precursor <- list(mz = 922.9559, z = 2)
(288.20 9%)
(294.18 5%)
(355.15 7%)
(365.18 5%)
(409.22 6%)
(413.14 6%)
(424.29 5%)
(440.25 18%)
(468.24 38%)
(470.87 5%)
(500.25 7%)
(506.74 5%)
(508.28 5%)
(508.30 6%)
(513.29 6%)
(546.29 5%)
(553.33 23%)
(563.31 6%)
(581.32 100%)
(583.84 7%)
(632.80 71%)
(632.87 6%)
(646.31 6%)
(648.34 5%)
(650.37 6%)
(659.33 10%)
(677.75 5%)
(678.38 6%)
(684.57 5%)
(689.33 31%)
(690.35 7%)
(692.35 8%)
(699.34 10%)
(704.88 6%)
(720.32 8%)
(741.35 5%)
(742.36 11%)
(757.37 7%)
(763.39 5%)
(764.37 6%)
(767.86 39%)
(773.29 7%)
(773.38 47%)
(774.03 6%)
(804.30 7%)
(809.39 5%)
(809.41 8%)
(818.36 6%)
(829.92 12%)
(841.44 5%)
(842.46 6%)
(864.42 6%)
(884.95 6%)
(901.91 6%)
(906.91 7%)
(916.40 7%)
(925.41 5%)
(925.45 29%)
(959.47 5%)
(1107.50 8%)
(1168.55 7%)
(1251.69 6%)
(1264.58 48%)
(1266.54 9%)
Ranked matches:
  GEIPALPPC[Carbamidomethyl]TFTGSEIR, fairly high, 90%
Precursor error: -9.0 ppm
Intensity explained: 53%
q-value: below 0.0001
Peak labels: 288.20 y2, 440.25 a5, 468.24 b5, 553.33 a6, 563.31 b6-H2O, 581.32 b6, 632.80 y11²⁺, 678.38 b7, 689.33 y12²⁺, 764.37 y14-H2O²⁺, 773.38 y14²⁺, 809.41 y7, 829.92 y15²⁺, 1264.58 y11

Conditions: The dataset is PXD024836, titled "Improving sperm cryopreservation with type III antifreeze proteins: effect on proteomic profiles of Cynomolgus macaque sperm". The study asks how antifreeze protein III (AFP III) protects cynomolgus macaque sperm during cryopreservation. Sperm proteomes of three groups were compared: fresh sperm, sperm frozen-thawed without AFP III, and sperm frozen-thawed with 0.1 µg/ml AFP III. Proteins were subjected to digestion with trypsin. Run on timsTOF Pro.